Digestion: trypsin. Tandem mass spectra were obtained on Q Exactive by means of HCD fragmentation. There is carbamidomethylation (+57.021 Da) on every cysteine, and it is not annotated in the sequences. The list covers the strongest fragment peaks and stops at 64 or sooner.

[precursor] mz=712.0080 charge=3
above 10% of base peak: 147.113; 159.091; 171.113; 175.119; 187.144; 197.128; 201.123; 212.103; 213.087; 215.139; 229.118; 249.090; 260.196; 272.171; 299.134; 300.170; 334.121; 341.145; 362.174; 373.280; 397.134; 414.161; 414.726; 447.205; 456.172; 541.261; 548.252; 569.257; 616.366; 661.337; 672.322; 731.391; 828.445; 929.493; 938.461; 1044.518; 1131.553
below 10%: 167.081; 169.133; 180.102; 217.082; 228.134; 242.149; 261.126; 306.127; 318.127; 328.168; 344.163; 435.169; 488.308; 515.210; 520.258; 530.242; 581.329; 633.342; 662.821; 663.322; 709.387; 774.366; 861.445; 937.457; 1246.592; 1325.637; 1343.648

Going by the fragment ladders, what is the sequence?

Precursor: m/z 712.0080; charge: 3+; neutral mass: 2133.002 Da.

y ladder, starting at 19.018 for water plus a proton, read from the C-terminus:
y1 147.113: +128.095 = K
y2 260.196: +113.083 = L/I
y3 373.280: +113.084 = L/I
y4 488.308: +115.028 = D
y5 616.366: +128.058 = Q
y6 731.391: +115.025 = D
y7 828.445: +97.054 = P
y8 929.493: +101.048 = T
y9 1044.518: +115.025 = D
y10 1131.553: +87.035 = S
End of the y ladder to MH+: 1002.46 = a gap, not read here

We read the b series from the N-terminus, starting from a proton (1.007):
b2 215.139: +214.132 = a gap consistent with L/I + T
b3 362.174: +147.035 = M(+15.99)
b4 548.252: +186.078 = W
b5 661.337: +113.085 = L/I

Given the precursor mass, the b ion at 661.337 and the y ion at 1131.553 break bonds that are 342.13 apart: a gap, not read here

These singly charged ions give only part of the sequence: <214.132>M(ox)WL<342.13>SDTPDQDLLK. L is written for L/I.

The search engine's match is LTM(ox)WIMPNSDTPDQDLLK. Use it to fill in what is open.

214.132 = LT (calculated 214.132)
342.13 = MPN (calculated 342.136)
The peptide's calculated mass is 2133.012 Da.

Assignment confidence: near certain, 99%
Fragment assignments: {"828.445": "y7", "414.726": "y7^2+", "456.172": "int. PDQD", "212.103": "int. PN", "147.113": "y1", "414.161": "int. PNSD", "447.205": "int. M(ox)WI", "187.144": "y3^2+", "213.087": "int. PD", "929.493": "y8", "548.252": "b4", "215.139": "b2", "616.366": "y5", "260.196": "y2", "569.257": "int. PDQDL", "159.091": "immonium W", "197.128": "b2-H2O", "731.391": "y6", "334.121": "int. M(ox)W", "1131.553": "y10", "362.174": "b3", "373.280": "y3", "341.145": "int. PDQ", "1044.518": "y9", "201.123": "int. DL-CO", "661.337": "b5", "229.118": "int. DL", "299.134": "int. PNS", "249.090": "int. TM(ox)", "300.170": "y5-NH3^2+", "663.322": "y12-H2O^2+ iso1", "344.163": "b3-H2O", "662.821": "y12-H2O^2+", "488.308": "y4", "530.242": "b4-H2O", "633.342": "a5", "435.169": "int. TM(ox)W", "217.082": "int. DT", "774.366": "b6-H2O", "515.210": "int. PNSDT", "520.258": "a4", "306.127": "int. M(ox)W-CO"}